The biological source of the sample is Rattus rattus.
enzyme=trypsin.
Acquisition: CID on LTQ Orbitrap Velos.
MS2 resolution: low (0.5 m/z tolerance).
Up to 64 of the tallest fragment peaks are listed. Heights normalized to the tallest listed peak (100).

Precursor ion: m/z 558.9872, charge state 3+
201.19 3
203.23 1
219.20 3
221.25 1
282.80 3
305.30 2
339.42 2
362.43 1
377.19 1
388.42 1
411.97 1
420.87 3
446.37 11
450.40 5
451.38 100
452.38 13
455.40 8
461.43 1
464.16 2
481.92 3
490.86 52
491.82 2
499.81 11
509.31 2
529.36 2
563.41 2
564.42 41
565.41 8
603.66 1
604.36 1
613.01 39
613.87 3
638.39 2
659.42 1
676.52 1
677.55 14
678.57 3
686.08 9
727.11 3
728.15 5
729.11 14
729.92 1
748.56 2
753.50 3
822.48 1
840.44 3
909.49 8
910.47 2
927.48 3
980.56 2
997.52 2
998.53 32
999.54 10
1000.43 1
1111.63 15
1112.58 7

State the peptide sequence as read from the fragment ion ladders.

With m/z 558.9872 and charge 3+, the precursor has a neutral mass of 1673.940 Da.

y ions in order from the C-terminus, measured from water plus a proton (19.018):
y1 451.38: +432.36 = K(+304.21)
y2 564.42: +113.04 = L/I
y3 677.55: +113.13 = L/I
y4 748.56: +71.01 = A
Spacing between the final y ion and MH+: 926.39 = a gap (residues unknown)

The b ions, taken from the N-terminus, build up from a proton (1.007):
b2 509.31: +508.30 = a gap (could be F + G, or G + M(+15.99), after taking off the terminal +304.21, in either order)
b3 638.39: +129.08 = E
b4 753.50: +115.11 = D
b5 840.44: +86.94 = S
b6 927.48: +87.04 = S
b7 998.53: +71.05 = A
b8 1111.63: +113.10 = L/I
Remaining mass between the last b ion and MH+ - H2O: 545.31 = a gap (could be K(+304.21) + L/I, in either order)

Sequence with mass gaps: [508.30]EDSSALLK[+304.2054]. Each L may be isoleucine.

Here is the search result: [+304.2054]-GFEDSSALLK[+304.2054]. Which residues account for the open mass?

- [+304.2054]-GF: calculated 508.295, observed 508.30
Calculated mass 1673.945 Da; observed 1673.940 Da.

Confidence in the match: almost certain
Ion assignments: 451.38 [y1], 564.42 [y2], 282.80 [y2^2], 677.55 [y3], 339.42 [y3^2], 748.56 [y4], 509.31 [b2], 638.39 [b3], 753.50 [b4], 840.44 [b5], 420.87 [b5^2], 927.48 [b6], 998.53 [b7], 499.81 [b7^2], 1111.63 [b8], 613.01 [b9^2], 909.49 [b6-H2O], 455.40 [b6-H2O^2], 980.56 [b7-H2O], 490.86 [b7-H2O^2], 452.38 [y1 iso1], 565.41 [y2 iso1], 678.57 [y3 iso1], 910.47 [b6-H2O iso1], 999.54 [b7 iso1], 1112.58 [b8 iso1]